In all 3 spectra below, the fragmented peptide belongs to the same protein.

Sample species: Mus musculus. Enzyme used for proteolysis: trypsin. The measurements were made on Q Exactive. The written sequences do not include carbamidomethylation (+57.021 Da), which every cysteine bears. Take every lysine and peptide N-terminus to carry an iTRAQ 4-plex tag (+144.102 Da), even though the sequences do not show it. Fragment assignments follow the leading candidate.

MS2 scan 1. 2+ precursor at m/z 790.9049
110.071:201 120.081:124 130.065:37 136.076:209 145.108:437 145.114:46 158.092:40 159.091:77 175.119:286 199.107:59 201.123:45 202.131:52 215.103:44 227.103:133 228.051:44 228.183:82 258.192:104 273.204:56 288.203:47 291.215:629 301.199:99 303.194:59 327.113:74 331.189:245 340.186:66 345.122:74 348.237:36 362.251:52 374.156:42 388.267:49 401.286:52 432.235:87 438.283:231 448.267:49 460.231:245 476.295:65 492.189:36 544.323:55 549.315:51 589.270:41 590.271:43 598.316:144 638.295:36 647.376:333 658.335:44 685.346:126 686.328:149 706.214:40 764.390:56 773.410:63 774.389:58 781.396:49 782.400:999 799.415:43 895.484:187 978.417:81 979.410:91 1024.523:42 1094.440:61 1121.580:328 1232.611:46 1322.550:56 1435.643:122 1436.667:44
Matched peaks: 782.400 [y5] | 291.215 [y1] | 145.108 [whole tag] | 1121.580 [y8] | 331.189 [b1] | 460.231 [b2] | 438.283 [y2] | 895.484 [y6] | 686.328 [b4] | 598.316 [y3] | 227.103 [EP internal] | 685.346 [y4] | 120.081 [imm. F] | 432.235 [a2] | 159.091 [imm. W] | 327.113 [PSC-H2O internal] | 345.122 [PSC internal] | 340.186 [PEL internal] | 303.194 [a1] | 199.107 [EP-CO internal] | 764.390 [y5-H2O] | 273.204 [y1-H2O] | 781.396 [b5-H2O] | 1232.611 [y9-H2O] | 658.335 [a4] | 799.415 [b5] | 1024.523 [y7] | 492.189 [PSCF internal]
Potential peptides: {"WEPELPSCFK": "99%"}

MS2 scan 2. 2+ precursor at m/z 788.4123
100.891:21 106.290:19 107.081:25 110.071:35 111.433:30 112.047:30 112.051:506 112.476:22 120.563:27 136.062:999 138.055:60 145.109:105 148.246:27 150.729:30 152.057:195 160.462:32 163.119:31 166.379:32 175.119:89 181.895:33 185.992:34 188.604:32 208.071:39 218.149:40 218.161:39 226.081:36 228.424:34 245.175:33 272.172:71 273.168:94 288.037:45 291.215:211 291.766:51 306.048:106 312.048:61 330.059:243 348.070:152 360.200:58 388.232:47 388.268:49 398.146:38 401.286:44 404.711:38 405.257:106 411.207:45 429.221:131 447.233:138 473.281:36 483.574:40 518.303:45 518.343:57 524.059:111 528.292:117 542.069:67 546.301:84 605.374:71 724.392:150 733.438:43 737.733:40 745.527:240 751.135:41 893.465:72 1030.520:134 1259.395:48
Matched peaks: 291.215 [y1] | 447.233 [b4] | 1030.520 [y7] | 429.221 [b4-H2O] | 528.292 [b5-H2O] | 405.257 [y2] | 145.109 [whole tag] | 273.168 [b2] | 546.301 [b5] | 893.465 [y6] | 605.374 [y4] | 360.200 [b3] | 518.343 [y3] | 388.232 [y2-NH3] | 518.303 [a5] | 733.438 [y5] | 110.071 [imm. H] | 245.175 [a2]
Potential peptides: {"GASSVHCQSLNK": "99%"}

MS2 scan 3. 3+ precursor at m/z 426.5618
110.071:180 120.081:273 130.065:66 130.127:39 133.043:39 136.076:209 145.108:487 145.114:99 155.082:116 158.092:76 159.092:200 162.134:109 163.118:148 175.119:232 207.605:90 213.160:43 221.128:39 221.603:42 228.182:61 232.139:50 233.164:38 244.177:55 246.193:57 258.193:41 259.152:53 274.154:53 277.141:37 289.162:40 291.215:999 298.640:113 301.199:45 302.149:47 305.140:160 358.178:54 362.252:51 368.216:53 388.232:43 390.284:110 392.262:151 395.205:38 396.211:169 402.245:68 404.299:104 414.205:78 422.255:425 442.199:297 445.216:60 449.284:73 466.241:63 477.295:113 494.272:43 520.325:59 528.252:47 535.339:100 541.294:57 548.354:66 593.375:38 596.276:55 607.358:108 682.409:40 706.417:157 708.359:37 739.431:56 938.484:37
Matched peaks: 291.215 [y1] | 145.108 [whole tag] | 422.255 [y2] | 442.199 [b2] | 120.081 [imm. F] | 110.071 [imm. H] | 305.140 [b1] | 298.640 [b4++] | 535.339 [y3] | 414.205 [a2] | 739.431 [y5] | 596.276 [b4] | 302.149 [PGF internal] | 221.603 [b2++] | 682.409 [y4] | 133.043 [imm. C(cam)]
Potential peptides: {"CHPGFIMK": "99%"}

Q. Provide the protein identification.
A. Complement component receptor 1-like protein (Cr1l, Q64735).

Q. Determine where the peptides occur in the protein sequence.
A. CHPGFIMK (309-316), GASSVHCQSLNK (317-328), WEPELPSCFK (329-338).

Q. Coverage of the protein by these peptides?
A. In residues: 30 of 483, or 6%.